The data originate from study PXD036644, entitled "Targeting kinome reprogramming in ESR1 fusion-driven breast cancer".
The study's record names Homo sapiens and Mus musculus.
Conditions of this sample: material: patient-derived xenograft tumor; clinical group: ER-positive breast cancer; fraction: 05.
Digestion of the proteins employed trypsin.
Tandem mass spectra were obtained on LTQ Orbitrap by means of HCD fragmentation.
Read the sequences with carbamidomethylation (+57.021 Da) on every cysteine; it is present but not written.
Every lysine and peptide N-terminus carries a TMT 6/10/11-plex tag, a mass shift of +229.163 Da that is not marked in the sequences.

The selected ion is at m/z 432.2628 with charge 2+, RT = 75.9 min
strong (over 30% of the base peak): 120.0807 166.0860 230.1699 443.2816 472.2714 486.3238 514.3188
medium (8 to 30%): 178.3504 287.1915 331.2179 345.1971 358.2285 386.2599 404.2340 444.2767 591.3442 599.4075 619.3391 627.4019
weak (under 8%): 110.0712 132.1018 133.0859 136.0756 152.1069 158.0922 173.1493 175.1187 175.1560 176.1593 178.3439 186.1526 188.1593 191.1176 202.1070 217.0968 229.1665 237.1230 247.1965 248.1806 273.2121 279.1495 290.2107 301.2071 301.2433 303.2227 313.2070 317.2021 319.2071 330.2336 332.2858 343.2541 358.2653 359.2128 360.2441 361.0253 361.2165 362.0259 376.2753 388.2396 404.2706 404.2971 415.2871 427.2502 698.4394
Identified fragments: y1 (166.0860) | y2 (237.1230) | b1 (287.1915) | b2 (386.2599) | b3 (443.2816) | b4 (514.3188) | b5 (627.4019) | b6 (698.4394) | a2 (358.2653) | a3 (415.2871) | a4 (486.3238) | a5 (599.4075) | F immonium (120.0807) | intact tag (230.1699)
Putative peptide: GVGALAF - high
Explained intensity: 54%; Precursor neutral mass: 862.511 Da; Termini: one end was not made by the enzyme; Order not fixed by the main ion series: none